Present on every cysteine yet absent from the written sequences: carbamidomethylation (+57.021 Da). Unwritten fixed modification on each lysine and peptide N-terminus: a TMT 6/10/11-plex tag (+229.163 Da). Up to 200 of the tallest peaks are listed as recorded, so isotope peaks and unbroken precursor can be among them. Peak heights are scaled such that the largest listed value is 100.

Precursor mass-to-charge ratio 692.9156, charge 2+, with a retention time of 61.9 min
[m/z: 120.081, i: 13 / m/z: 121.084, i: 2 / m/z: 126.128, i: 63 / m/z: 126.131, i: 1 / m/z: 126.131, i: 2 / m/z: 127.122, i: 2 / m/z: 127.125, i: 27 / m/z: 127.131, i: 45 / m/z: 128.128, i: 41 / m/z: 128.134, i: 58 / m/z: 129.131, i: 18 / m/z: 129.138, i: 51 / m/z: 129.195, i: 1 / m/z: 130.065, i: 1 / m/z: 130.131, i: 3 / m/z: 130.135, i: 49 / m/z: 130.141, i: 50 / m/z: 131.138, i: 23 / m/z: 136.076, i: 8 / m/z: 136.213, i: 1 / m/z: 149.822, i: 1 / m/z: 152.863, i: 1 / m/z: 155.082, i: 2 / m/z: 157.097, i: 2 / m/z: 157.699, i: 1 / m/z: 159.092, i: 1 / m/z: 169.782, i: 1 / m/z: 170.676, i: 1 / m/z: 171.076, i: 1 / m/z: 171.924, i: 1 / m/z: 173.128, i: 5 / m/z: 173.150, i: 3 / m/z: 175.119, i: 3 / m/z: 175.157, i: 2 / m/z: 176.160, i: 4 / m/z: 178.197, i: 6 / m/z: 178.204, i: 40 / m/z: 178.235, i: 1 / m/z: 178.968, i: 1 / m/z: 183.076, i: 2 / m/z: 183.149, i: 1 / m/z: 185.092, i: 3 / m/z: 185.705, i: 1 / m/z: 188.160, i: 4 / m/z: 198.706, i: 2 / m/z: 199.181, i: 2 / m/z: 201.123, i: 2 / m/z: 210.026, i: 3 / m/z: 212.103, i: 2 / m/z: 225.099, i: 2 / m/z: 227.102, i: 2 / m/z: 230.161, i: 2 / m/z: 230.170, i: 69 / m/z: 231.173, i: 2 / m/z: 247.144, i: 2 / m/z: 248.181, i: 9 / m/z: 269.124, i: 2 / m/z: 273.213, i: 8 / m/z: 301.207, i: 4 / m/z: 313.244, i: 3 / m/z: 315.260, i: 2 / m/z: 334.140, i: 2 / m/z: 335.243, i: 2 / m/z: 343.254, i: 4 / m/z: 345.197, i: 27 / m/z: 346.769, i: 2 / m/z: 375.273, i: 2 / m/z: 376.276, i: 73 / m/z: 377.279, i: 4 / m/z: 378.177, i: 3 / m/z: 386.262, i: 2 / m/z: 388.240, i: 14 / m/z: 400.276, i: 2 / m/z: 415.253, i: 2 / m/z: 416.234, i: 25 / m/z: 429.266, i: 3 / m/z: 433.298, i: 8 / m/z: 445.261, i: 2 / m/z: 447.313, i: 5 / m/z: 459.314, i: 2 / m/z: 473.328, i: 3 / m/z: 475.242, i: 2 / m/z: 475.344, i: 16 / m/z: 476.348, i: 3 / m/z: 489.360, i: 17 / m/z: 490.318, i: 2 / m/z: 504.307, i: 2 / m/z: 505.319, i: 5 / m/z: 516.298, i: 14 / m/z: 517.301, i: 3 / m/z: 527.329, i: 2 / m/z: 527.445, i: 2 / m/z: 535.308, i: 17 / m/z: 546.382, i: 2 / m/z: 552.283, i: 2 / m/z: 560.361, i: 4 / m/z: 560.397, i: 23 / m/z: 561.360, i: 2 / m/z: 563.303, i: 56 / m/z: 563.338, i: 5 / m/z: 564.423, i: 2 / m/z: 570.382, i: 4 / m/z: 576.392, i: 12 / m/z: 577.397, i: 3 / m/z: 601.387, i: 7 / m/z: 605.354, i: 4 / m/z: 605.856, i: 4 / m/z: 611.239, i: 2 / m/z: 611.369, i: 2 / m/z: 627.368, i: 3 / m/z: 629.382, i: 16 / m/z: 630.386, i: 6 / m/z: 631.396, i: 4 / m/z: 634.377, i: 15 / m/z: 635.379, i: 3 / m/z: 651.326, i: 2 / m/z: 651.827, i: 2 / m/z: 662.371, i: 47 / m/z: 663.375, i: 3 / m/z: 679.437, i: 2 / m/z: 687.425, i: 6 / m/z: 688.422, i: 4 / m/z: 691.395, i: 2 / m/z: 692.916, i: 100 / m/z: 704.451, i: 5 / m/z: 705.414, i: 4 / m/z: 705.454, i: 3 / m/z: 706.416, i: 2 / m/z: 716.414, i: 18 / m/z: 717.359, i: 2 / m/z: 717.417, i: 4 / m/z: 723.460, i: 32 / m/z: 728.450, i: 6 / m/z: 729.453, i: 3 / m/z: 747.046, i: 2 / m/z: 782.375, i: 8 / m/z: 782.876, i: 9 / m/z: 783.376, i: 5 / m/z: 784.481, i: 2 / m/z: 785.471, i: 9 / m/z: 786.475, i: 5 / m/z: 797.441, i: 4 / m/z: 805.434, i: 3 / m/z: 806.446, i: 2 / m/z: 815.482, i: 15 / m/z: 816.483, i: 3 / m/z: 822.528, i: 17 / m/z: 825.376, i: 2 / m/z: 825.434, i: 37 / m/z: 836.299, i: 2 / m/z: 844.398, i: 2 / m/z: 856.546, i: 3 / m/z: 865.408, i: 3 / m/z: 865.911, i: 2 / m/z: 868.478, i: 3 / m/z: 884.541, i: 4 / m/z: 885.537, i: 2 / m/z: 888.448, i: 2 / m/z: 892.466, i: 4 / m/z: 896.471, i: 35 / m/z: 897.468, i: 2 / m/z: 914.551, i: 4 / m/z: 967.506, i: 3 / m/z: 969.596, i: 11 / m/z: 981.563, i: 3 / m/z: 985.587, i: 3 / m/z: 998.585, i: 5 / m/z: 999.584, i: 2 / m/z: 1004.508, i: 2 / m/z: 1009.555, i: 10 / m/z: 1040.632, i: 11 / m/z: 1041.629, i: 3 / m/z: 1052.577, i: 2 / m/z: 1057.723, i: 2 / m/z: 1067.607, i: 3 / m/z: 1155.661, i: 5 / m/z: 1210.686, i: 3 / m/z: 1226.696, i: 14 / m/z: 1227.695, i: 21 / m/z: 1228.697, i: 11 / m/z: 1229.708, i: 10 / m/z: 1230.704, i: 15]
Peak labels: y1 (376.28), y2 (489.36), y3 (560.40), y4 (723.46), y5 (822.53), y6 (969.60), y7 (1040.63), b1 (345.20), b2 (416.23), b3 (563.30), b4 (662.37), b5 (825.43), b6 (896.47), b7 (1009.56), y4-H2O (705.45), a2 (388.24), a3 (535.31), a4 (634.38), a5 (797.44), a6 (868.48), a7 (981.56), parent^2 (692.92), int(FV) (247.14), Imm-F (120.08), Imm-Y (136.08), intact tag (230.17), tag reporter (126.13), tag reporter (126.13), tag reporter (126.13), tag reporter (127.12), tag reporter (127.13), tag reporter (127.13), tag reporter (128.13), tag reporter (128.13), tag reporter (129.13), tag reporter (129.14), tag reporter (130.13), tag reporter (130.14), tag reporter (130.14), tag reporter (131.14), Imm-F+i (121.08), intact tag+i (231.17), y1+i (377.28), a4+i (635.38), b4+i (663.38), b6+i (897.47), y7+i (1041.63)
Peptide candidates:
#1 DAFVYAIK (almost certain, 99%)
Mods: only the fixed ones; Calculated mass: 1383.8168 Da; From protein: Transmembrane 9 superfamily member 3 (Tm9sf3, Q9ET30); Stretches of unproven order: none

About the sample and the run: Species sampled: Mus musculus. Conditions of this sample: run type: fraction series; material: liver; genotype: Hlcs floxed; time: 24 h fasted; tmt mix: eGFP-injected control and iCre-injected Hlcs liver knockout; fraction: 9. The digestion used trypsin. Fragmentation was carried out by HCD, with Orbitrap Fusion Lumos as the instrument.